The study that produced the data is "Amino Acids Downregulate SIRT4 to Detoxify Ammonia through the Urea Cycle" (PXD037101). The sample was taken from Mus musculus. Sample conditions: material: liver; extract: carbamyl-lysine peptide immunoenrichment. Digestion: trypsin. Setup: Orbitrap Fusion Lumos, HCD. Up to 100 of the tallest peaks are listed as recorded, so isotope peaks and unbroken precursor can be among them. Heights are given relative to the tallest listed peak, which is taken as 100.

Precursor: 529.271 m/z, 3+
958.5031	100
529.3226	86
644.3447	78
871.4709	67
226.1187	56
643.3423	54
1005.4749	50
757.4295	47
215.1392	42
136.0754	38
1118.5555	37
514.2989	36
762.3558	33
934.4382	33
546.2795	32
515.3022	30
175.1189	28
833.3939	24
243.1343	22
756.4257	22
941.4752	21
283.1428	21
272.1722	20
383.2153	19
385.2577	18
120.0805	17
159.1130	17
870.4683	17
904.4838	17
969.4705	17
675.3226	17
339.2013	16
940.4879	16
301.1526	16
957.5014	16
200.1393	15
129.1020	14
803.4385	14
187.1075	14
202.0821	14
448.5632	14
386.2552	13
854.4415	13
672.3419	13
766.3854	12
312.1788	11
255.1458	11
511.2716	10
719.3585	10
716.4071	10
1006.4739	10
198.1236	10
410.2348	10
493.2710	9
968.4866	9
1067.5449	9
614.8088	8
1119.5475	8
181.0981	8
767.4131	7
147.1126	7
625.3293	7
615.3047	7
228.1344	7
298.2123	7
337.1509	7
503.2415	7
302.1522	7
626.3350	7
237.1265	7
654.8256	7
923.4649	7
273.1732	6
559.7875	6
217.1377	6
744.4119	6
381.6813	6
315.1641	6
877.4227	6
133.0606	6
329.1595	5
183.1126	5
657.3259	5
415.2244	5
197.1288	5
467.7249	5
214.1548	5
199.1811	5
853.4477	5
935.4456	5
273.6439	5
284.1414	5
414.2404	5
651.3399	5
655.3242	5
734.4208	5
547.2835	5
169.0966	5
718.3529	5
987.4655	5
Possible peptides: {"LEPQIATASEYAHR": "confident"}
Modified residues: none
Backbone bonds with an ion: 11 of 13
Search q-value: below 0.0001
Protein's organism: Mus musculus
Order not fixed by the main ion series: L1-E2, P3-Q4
Peak annotations:
1005.4749 y9
215.1392 a2
136.0754 immonium Y
1118.5555 y10
762.3558 y6
934.4382 y8
546.2795 y4
175.1189 y1
833.3939 y7
243.1343 b2
383.2153 y3
675.3226 y5
339.2013 int. PQI
448.5632 y12³⁺
672.3419 y12²⁺
312.1788 y2
1006.4739 y9 13C
614.8088 y11-H2O²⁺
615.3047 y11-H2O²⁺ 13C
503.2415 y9²⁺
559.7875 y10²⁺
381.6813 y6²⁺
329.1595 y5-H2O²⁺
467.7249 y8²⁺
935.4456 y8 13C
273.6439 y4²⁺
547.2835 y4 13C
987.4655 y9-H2O
Likely co-fragmented peptide: VSNLEELPR, charge 2, m/z 528.79; its peaks: b2 187.1075, y2 272.1722, b3 301.1526, y3 385.2577, y4 514.2989, y5 643.3423, y6 756.4257, y7 870.4683, y8 957.5014